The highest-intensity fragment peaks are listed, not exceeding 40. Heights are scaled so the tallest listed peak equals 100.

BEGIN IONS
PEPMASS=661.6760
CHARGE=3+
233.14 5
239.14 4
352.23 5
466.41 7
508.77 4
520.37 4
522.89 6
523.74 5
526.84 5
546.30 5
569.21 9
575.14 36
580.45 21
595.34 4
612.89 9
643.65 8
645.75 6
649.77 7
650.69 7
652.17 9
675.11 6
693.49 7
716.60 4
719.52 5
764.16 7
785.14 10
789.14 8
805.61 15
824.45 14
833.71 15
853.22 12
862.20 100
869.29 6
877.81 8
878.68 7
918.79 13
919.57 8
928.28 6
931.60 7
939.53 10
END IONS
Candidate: FIGPHLEHLDMFGDKVK (99%)
Modifications: none | Formula: C92H139N23O24S | Mass error: -1.1 ppm | Matched intensity: 74% | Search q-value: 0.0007 | Species: Staphylococcus aureus | Measured neutral mass: 1982.006 Da | Order not shown by the fragments: L6-E7, G13-D14, K15-K17
Fragment ions:
ion	m/z
y15++	862.20
y15+++	575.14
b10++	580.45
b14++	805.61
y14++	833.71
y7+	824.45
y16++	918.79
y15-H2O++	853.22
y13++	785.14
y8+	939.53
y15-H2O+++	569.21
y16+++	612.89
y6+	693.49
b8+	931.60
b8++	466.41
b9++	522.89
a2+	233.14
b12++	719.52
y9++	526.84
y5+	546.30
y12++	716.60
y10++	595.34

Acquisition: The analysed material came from Staphylococcus aureus subsp. aureus str. Newman. Experimental condition: strain: Newman; material: cells; medium: chemically defined medium without methionine; treatment: methionine addition after methionine deprivation; dose: 10 mM methionine. The protein sample was treated with trypsin for digestion. Fragments were measured at unit resolution, so match them within 0.5 m/z.